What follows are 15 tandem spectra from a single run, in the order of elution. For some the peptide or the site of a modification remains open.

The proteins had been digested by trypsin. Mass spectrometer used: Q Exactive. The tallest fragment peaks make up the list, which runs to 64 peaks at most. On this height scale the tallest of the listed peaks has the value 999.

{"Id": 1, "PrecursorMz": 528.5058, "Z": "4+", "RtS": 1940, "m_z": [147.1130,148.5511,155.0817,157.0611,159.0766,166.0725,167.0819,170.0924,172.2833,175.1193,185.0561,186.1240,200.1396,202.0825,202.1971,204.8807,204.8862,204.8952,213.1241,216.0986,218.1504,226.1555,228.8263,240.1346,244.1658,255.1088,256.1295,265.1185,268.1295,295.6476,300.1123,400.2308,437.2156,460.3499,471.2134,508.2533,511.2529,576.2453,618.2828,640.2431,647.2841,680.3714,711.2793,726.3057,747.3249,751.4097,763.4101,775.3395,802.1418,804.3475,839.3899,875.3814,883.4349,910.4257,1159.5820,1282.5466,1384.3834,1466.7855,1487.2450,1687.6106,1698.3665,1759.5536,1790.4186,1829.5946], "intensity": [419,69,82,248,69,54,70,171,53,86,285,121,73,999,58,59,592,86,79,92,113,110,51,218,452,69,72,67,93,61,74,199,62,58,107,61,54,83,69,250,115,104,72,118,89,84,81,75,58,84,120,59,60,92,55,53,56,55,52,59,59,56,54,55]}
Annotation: no ion series assigned
Rank 1: no peptide assigned
Neutral mass: 2109.994 Da

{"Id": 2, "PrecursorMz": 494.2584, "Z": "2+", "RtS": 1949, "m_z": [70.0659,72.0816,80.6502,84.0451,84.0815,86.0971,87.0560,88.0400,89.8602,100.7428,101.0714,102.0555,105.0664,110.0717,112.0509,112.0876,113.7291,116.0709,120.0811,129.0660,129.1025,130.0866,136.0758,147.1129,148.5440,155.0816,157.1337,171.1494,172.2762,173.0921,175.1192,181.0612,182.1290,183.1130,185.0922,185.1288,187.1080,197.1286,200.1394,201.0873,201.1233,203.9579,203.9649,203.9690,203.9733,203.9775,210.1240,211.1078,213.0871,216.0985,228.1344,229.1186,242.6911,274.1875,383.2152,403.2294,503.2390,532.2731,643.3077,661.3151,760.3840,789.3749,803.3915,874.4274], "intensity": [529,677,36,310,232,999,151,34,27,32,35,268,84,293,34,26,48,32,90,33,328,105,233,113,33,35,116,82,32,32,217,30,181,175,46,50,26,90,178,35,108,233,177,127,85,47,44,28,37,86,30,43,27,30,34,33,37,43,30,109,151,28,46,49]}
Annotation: 72.0816 imm. V | 84.0451 imm. E-H2O | 101.0714 a1 | 102.0555 imm. E | 112.0876 imm. R-NH3 | 175.1192 y1 | 200.1394 a2 | 210.1240 b2-H2O | 211.1078 b2-NH3 | 228.1344 b2 | 403.2294 y3 | 532.2731 y4 | 643.3077 y5-H2O | 661.3151 y5 | 760.3840 y6
Rank 1: QVVEEVER
Match confidence: strong, 85%
Modifications: none | Formula: C41H70N12O16 | Cleavages seen: 5 of 7 | Neutral mass: 986.502 Da

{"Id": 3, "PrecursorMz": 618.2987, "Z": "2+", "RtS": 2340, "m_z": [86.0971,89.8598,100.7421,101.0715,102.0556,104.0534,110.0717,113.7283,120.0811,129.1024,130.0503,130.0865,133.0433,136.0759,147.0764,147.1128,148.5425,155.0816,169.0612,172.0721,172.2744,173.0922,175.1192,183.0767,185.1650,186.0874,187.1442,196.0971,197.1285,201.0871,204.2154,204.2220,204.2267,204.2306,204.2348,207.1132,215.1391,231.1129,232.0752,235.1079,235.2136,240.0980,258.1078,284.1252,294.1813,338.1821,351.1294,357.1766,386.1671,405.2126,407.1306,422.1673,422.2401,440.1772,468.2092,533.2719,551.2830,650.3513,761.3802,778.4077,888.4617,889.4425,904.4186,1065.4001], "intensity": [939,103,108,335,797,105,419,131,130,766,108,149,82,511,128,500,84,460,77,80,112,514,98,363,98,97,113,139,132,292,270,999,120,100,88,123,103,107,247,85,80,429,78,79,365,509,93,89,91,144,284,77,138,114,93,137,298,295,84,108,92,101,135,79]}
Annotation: 101.0715 imm. Q | 102.0556 a1 | 120.0811 imm. F | 129.1024 y1-H2O | 130.0865 y1-NH3 | 147.1128 y1 | 173.0922 a2 | 183.0767 b2-H2O | 201.0871 b2 | 294.1813 y2 | 357.1766 int QVE | 386.1671 int EQQ | 405.2126 y3-NH3 | 422.2401 y3 | 440.1772 b4-H2O | 533.2719 y4-H2O | 551.2830 y4 | 650.3513 y5 | 761.3802 y6-NH3 | 778.4077 y6 | 888.4617 y7-H2O | 889.4425 y7-NH3
Rank 1: EAEQQVEQFK
Match confidence: very strong, 99%
Modifications: none | Formula: C53H82N14O20 | Cleavages seen: 7 of 9 | Neutral mass: 1234.583 Da

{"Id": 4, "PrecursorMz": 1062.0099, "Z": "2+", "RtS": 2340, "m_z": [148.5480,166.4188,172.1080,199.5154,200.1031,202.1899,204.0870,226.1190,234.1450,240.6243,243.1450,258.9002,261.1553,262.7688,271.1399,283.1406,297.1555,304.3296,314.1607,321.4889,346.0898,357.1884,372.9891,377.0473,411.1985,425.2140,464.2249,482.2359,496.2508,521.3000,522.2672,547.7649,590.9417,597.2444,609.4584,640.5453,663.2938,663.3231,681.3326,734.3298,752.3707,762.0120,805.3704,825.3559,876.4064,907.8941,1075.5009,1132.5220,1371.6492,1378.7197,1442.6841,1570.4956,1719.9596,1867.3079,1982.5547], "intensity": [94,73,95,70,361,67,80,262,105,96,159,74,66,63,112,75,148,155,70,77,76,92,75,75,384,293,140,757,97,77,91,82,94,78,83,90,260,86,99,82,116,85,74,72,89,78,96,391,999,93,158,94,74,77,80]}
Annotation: no ion series assigned
Rank 1: unassigned
Neutral mass: 2122.005 Da

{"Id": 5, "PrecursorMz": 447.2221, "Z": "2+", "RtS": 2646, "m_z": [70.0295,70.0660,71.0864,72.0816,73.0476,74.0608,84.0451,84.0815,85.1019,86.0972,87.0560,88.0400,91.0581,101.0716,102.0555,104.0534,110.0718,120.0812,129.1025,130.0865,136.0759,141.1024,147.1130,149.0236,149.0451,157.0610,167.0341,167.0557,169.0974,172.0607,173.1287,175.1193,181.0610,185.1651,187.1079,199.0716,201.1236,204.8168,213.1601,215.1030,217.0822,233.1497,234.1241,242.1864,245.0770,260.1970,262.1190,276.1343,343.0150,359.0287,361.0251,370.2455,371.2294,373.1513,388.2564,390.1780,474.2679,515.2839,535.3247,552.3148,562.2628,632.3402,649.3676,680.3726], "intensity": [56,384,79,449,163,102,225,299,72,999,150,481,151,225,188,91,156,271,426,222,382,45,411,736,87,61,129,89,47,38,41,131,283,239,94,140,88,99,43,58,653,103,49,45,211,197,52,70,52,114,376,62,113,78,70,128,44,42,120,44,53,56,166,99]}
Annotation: 84.0451 imm. E-H2O | 84.0815 imm. K-NH3 | 86.0972 imm. L/I | 87.0560 imm. N | 88.0400 imm. D | 101.0716 imm. Q | 102.0555 a1 | 120.0812 imm. F | 129.1025 y1-H2O | 130.0865 y1-NH3 | 147.1130 y1 | 217.0822 a2 | 242.1864 y2-H2O | 245.0770 b2 | 260.1970 y2 | 370.2455 y3-H2O | 371.2294 y3-NH3 | 388.2564 y3 | 390.1780 int NFQ | 535.3247 y4 | 632.3402 y5-NH3 | 649.3676 y5
Rank 1: EDNFQLK
Match confidence: weak, 45%
Neutral mass: 892.430 Da

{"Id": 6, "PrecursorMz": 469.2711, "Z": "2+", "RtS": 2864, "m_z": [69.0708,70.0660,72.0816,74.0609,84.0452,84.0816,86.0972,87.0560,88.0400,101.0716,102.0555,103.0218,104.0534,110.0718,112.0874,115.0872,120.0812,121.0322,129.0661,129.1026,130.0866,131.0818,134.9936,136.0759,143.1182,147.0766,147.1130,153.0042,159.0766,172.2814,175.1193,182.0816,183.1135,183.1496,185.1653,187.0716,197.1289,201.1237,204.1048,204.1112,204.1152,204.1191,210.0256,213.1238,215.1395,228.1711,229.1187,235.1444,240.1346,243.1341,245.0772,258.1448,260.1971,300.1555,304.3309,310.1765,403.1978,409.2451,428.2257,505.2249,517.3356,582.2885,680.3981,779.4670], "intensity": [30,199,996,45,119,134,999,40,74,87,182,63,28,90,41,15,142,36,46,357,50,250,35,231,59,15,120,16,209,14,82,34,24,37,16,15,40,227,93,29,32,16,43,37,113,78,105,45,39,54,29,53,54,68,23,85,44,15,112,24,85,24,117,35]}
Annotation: 72.0816 imm. V | 74.0609 imm. T | 84.0816 imm. K-NH3 | 86.0972 imm. L/I | 129.1026 y1-H2O | 130.0866 y1-NH3 | 131.0818 a2 | 136.0759 imm. Y | 147.1130 y1 | 159.0766 b2 | 183.1135 int TV-H2O | 201.1237 int TV | 240.1346 b3-H2O | 258.1448 b3 | 260.1971 y2 | 403.1978 b4-H2O | 517.3356 y5 | 680.3981 y6 | 779.4670 y7
Rank 1: SAVYGTVLK
Match confidence: moderate, 70%
Neutral mass: 936.528 Da

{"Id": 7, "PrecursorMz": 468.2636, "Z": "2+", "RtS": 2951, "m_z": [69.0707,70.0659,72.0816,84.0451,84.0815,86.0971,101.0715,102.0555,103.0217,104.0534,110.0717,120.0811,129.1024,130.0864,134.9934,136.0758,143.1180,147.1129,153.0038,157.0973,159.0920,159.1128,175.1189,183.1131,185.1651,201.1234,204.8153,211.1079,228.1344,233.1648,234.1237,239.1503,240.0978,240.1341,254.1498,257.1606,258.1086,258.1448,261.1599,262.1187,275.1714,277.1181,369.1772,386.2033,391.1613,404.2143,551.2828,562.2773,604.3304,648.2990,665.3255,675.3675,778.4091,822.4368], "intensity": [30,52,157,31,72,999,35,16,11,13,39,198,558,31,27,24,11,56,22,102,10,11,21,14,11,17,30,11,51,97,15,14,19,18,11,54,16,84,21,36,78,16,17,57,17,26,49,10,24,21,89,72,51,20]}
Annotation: 84.0451 imm. E-H2O | 84.0815 imm. K-NH3 | 86.0971 imm. L/I | 101.0715 imm. Q | 102.0555 imm. E | 120.0811 imm. F | 129.1024 y1-H2O | 130.0864 y1-NH3 | 147.1129 y1 | 183.1131 int SL-H2O | 201.1234 int SL | 233.1648 a2 | 240.0978 int EQ-H2O | 257.1606 y2-H2O | 258.1086 int EQ | 258.1448 y2-NH3 | 261.1599 b2 | 275.1714 y2 | 386.2033 y3-H2O | 404.2143 y3 | 604.3304 y5 | 675.3675 y6 | 822.4368 y7
Rank 1: IFASLEQK
Match confidence: strong, 95%
Modifications: none | Formula: C43H70N10O13 | Cleavages seen: 6 of 7 | Neutral mass: 934.513 Da

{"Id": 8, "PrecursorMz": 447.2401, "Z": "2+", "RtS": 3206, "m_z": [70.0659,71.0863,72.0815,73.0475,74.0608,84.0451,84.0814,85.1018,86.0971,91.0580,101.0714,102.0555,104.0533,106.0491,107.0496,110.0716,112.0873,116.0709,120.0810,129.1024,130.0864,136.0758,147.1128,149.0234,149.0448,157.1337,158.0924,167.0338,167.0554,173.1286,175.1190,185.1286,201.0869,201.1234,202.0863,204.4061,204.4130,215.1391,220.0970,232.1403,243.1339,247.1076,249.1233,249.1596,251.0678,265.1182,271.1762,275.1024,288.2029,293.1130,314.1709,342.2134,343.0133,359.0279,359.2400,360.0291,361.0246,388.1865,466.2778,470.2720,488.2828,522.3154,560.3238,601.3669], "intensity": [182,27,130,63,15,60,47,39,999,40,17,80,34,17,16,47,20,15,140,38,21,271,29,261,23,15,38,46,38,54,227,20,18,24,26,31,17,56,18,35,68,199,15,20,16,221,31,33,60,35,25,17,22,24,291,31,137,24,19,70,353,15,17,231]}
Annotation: 84.0451 imm. E-H2O | 86.0971 imm. L/I | 102.0555 a1 | 112.0873 imm. R-NH3 | 136.0758 imm. Y | 157.1337 int AL-CO | 158.0924 y1-NH3 | 175.1190 y1 | 185.1286 int AL | 201.0869 int EA | 215.1391 int LE-CO | 243.1339 int LE | 265.1182 a2 | 271.1762 y2-NH3 | 275.1024 b2-H2O | 288.2029 y2 | 293.1130 b2 | 314.1709 int LEA | 342.2134 y3-NH3 | 359.2400 y3 | 388.1865 b3-H2O | 470.2720 y4-H2O | 488.2828 y4 | 601.3669 y5
Rank 1: EYLEALR
Match confidence: strong, 90%
Modifications: none | Formula: C40H64N10O13 | Cleavages seen: 5 of 6 | Neutral mass: 892.466 Da

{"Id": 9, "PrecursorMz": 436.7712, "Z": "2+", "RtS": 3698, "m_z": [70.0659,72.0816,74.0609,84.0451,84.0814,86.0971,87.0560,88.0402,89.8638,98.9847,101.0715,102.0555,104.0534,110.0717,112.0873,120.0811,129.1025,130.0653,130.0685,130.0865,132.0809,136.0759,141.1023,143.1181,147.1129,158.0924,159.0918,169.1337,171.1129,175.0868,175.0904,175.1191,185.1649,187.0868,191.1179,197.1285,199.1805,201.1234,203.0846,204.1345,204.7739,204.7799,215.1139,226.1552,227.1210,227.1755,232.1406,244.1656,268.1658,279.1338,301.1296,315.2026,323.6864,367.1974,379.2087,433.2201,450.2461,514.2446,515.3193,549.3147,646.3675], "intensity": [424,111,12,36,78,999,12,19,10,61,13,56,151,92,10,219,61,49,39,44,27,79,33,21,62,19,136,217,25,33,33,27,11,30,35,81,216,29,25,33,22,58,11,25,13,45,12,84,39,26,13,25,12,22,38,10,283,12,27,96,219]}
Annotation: 70.0659 imm. P | 72.0816 imm. V | 86.0971 imm. L/I | 112.0873 imm. R-NH3 | 120.0811 imm. F | 143.1181 int VA-CO | 158.0924 y1-NH3 | 169.1337 int PV-CO | 171.1129 int VA | 175.1191 y1 | 197.1285 int PV | 199.1805 a2 | 215.1139 y2-NH3 | 227.1755 b2 | 232.1406 y2 | 268.1658 int PVA | 323.6864 y6 2+ | 379.2087 y3 | 433.2201 y4-NH3 | 450.2461 y4 | 549.3147 y5 | 646.3675 y6
Rank 1: IIPVAFGR
Match confidence: strong, 95%
Modifications: none | Formula: C42H69N11O9 | Cleavages seen: 6 of 7 | Neutral mass: 871.528 Da

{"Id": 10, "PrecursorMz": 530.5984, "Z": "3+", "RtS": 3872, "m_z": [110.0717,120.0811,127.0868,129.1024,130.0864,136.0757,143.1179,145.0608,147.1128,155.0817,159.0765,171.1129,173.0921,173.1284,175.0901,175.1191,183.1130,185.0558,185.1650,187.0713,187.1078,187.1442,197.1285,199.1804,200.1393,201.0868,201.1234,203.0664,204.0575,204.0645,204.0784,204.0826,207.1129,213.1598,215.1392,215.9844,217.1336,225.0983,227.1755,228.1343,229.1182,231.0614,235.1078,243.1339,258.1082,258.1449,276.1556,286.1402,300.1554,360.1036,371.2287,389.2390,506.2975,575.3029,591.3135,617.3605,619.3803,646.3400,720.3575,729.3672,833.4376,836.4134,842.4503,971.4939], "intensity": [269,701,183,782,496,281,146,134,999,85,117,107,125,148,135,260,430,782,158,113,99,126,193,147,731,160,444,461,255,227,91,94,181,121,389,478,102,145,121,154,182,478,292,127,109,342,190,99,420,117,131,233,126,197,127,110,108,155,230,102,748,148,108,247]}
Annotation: 120.0811 imm. F | 129.1024 y1-H2O | 130.0864 y1-NH3 | 147.1128 y1 | 203.0664 a2 | 231.0614 b2 | 258.1082 int AAD | 258.1449 y2-H2O | 276.1556 y2 | 300.1554 int ADL | 360.1036 b3 | 371.2287 y3-H2O | 389.2390 y3 | 575.3029 y5 | 646.3400 y6 | 729.3672 y13-NH3 2+
Rank 1: DDEIRPFAAADLEK
Match confidence: strong, 95%
Modifications: none | Formula: C69H108N18O25 | Cleavages seen: 7 of 13 | Neutral mass: 1588.773 Da

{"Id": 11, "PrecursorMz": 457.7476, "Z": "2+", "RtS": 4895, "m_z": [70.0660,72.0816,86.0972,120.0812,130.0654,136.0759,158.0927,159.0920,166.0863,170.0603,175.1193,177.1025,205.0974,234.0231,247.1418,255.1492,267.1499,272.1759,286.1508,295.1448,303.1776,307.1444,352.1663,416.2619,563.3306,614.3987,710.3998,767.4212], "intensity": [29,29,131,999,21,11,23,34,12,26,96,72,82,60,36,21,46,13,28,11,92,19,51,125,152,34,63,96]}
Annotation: 86.0972 imm. L/I | 120.0812 imm. F | 158.0927 y1-NH3 | 175.1193 y1 | 177.1025 a2 | 205.0974 b2 | 267.1499 int FF-CO | 295.1448 int FF | 352.1663 b3 | 416.2619 y3 | 563.3306 y4 | 710.3998 y5
Rank 1: GFFFQIR
Match confidence: weak, 55%
Alternatives: GFFFIQR, very weak, 10%
These differ by one swap of neighbours.
Neutral mass: 913.481 Da

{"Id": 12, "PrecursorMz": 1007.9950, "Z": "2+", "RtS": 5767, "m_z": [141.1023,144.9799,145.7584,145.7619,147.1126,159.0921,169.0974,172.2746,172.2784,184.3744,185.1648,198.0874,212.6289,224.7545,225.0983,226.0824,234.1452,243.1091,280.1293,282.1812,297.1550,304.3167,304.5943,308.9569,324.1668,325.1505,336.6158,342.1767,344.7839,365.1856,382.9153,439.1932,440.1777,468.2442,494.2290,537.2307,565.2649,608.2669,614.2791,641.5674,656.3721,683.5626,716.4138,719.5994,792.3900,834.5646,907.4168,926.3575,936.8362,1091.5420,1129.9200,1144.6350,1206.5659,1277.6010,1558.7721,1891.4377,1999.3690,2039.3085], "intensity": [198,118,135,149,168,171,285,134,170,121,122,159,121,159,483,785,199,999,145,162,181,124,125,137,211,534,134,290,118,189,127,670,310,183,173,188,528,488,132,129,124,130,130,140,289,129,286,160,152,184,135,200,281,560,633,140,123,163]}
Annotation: 141.1023 int PA-CO | 147.1126 y1 | 169.0974 int PA | 225.0983 b2-H2O | 226.0824 b2-NH3 | 234.1452 y2 | 243.1091 b2 | 282.1812 int PAL | 324.1668 b3-H2O | 325.1505 b3-NH3 | 342.1767 b3 | 365.1856 y3 | 439.1932 b4-H2O | 440.1777 b4-NH3 | 468.2442 int PALAD | 494.2290 y4 | 537.2307 b5-NH3 | 565.2649 y5 | 608.2669 b6-NH3 | 792.3900 y8 | 907.4168 y9 | 1091.5420 y11 | 1206.5659 y12 | 1277.6010 y13 | 1558.7721 y16
Rank 1: QNVDPALADALDGAVAEMSK
Match confidence: very strong, 99%
Modifications: none | Formula: C84H139N23O32S | Cleavages seen: 13 of 19 | Neutral mass: 2013.975 Da

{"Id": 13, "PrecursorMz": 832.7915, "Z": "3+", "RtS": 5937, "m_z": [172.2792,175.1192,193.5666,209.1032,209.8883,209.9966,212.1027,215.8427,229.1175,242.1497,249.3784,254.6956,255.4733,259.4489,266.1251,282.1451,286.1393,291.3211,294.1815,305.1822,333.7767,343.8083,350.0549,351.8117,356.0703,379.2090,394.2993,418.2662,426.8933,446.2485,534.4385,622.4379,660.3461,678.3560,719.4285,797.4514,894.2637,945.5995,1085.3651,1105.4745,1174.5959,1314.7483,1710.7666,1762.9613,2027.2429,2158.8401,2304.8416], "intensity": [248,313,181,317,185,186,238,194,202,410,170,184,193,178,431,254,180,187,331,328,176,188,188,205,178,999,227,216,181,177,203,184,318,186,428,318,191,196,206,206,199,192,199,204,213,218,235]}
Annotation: 209.1032 b2 | 266.1251 b3 | 305.1822 y3 | 379.2090 b4 | 418.2662 y4 | 660.3461 b7-H2O | 678.3560 b7 | 719.4285 y7 | 945.5995 y9
Rank 1: AHGIPTTPLTSDTSTALLSTILSAK
Match confidence: strong, 90%
Modifications: none | Formula: C109H186N28O38 | Cleavages seen: 8 of 24 | Neutral mass: 2495.353 Da

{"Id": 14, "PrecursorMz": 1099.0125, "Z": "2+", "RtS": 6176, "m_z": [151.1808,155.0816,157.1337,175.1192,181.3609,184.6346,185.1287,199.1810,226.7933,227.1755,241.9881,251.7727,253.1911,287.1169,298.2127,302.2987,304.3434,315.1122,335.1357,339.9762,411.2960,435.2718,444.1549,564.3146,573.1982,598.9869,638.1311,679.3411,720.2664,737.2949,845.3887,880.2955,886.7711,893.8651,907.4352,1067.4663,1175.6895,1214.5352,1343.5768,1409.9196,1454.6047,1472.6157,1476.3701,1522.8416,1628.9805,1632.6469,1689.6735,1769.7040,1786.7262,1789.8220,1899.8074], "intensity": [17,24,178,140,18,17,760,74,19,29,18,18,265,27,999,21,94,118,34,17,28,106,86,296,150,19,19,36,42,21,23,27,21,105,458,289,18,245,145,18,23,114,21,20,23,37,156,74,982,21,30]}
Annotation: no ion series assigned
Rank 1: no reliable match
Neutral mass: 2196.010 Da

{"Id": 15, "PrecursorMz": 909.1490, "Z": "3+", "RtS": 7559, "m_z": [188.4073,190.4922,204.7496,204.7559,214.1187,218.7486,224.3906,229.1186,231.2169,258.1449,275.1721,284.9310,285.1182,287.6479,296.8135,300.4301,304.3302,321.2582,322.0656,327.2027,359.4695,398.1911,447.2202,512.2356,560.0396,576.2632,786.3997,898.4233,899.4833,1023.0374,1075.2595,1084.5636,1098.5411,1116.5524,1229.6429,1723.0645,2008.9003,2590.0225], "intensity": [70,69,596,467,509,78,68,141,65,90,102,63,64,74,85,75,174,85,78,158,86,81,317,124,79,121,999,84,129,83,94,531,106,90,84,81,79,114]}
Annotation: 214.1187 b2 | 229.1186 int VE | 258.1449 y2-NH3 | 275.1721 y2 | 327.2027 b3 | 447.2202 y4 | 512.2356 int PLEGD | 576.2632 y5 | 786.3997 y7 | 898.4233 b10-H2O | 899.4833 y8 | 1084.5636 y10 | 1098.5411 b12-H2O | 1116.5524 b12 | 1229.6429 b13
Rank 1: NVLGDASSTASLIVEALGQLPLEGDQK
Match confidence: strong, 90%
Modifications: none | Formula: C117H197N31O43 | Cleavages seen: 10 of 26 | Neutral mass: 2724.425 Da